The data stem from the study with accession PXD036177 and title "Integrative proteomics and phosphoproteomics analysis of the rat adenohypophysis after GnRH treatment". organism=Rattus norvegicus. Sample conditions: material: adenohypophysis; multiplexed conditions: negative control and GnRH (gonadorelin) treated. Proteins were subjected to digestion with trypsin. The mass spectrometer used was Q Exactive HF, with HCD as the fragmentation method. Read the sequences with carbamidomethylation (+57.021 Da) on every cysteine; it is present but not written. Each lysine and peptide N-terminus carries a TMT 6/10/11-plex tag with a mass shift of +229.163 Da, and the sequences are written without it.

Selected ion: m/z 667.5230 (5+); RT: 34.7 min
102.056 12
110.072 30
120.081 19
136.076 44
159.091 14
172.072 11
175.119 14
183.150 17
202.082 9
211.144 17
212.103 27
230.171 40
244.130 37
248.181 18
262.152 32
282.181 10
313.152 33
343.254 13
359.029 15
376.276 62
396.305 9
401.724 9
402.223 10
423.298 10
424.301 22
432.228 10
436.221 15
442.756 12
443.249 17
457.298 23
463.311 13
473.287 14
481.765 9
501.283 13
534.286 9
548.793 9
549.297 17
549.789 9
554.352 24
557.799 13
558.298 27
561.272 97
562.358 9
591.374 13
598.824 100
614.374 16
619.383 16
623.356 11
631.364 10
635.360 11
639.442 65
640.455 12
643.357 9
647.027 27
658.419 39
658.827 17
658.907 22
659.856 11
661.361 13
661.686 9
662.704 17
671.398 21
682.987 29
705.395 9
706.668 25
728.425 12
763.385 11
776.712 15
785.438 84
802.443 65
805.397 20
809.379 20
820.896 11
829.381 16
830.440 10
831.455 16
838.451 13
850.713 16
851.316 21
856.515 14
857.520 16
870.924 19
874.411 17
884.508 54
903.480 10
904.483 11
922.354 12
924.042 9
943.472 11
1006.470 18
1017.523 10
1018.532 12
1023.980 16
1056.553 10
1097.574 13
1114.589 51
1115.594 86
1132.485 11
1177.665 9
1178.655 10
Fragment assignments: {"102.056": "imm E", "110.072": "imm H", "120.081": "imm F", "230.171": "intact tag", "282.181": "int(PLA)", "376.276": "y1", "432.228": "b2", "463.311": "y2", "481.765": "y6++", "561.272": "b3", "591.374": "y3", "598.824": "y8++", "682.987": "y16+++", "706.668": "y17+++", "728.425": "y4", "763.385": "y11++", "776.712": "y19+++", "805.397": "b5", "820.896": "y12++", "874.411": "b6-H2O", "1006.470": "b7", "1023.980": "y16++"}
Plausible peptides:
1. DSEPFSNPLAPDGHDVDDPHSFHQSK: 99%
PTMs: only the fixed ones
Molecular formula: C140[13C]8H215N37[15N]2O49
Monoisotopic mass: 3332.5740 Da
Backbone bonds with an ion: 14 of 25
Residues whose order the peaks leave open: D1-S2, P4-F5, S6-N7, P8-L9, P11-H14, V16-D18, P19-H20, S21-F22